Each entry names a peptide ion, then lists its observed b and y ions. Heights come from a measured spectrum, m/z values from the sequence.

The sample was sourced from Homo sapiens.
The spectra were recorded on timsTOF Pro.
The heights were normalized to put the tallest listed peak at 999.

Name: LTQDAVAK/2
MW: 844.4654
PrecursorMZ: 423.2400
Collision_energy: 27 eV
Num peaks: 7
218.150 515 y2
317.218 530 y3
388.255 684 y4
503.282 999 y5
529.262 630 b5
631.341 307 y6
732.389 968 y7

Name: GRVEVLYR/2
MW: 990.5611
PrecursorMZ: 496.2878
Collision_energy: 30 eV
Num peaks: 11
214.130 341 b2
313.198 691 b3
338.182 164 y2
442.241 396 b4
451.266 282 y3
541.309 354 b5
550.335 392 y4
654.393 303 b6
679.377 999 y5
778.446 291 y6
817.457 531 b7

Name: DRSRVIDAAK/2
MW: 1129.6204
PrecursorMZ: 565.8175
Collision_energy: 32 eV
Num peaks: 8
289.187 641 y3
404.214 350 y4
517.298 827 y5
614.337 999 b5
727.421 611 b6
842.448 447 b7
913.485 462 b8
984.522 701 b9

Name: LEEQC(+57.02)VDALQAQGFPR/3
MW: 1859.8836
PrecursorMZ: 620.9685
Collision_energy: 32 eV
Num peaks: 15
372.177 311 b3
476.262 837 y4
551.786 837 y10++
601.320 681 y11++
604.320 713 y5
660.266 486 b5
675.357 772 y6
803.416 999 y7
874.361 240 b7
874.407 506 y15++
916.500 331 y8
945.398 350 b8
987.537 422 y9
1058.482 785 b9
1102.564 285 y10